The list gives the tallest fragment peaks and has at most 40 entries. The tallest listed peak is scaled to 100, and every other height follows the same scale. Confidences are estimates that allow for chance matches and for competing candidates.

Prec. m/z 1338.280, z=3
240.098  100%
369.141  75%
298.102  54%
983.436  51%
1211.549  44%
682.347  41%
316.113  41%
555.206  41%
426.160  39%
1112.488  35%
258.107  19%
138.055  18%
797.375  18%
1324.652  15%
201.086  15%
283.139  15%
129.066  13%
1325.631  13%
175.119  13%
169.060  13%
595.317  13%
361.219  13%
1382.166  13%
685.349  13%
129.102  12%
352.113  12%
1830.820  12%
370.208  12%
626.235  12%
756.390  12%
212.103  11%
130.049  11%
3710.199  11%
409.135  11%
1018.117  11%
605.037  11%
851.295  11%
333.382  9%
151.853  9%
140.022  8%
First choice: QQEGEASSQDMTAQVTSPSGK[Acetyl]VEAAEIVEGEDSAYSVR, 0.85 / [Acetyl]-QQEGEASSQDMTAQVTSPSGKVEAAEIVEGEDSAYSVR, 0.05
Too few site-determining ions to place the modification firmly.
Intensity explained: 72%; From protein: Filamin-C (FLNC, Q14315); Species: Homo sapiens; Observed mass: 4011.818 Da
Peak assignments (top candidate): 175.12 [y1+], 361.22 [y3+], 595.32 [y5+], 682.35 [y6+], 797.38 [y7+], 983.44 [y9+], 1112.49 [y10+], 1211.55 [y11+], 1324.65 [y12+], 1325.63 [y25++], 240.10 [b2-NH3+], 369.14 [b3-NH3+], 426.16 [b4-NH3+], 555.21 [b5-NH3+], 626.24 [b6-NH3+], 201.09 [internal EA], 258.11 [internal QE], 298.10 [internal EGE-H2O], 316.11 [internal EGE]

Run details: Species of origin: Homo sapiens. Recorded for this sample: material: primary fibroblasts; treatment: untreated control; extract: nuclear protein fraction; method: LC-MS/MS Q Exactive, data-dependent, label-free. Peptides were generated by digestion with trypsin. The fragmentation method was HCD.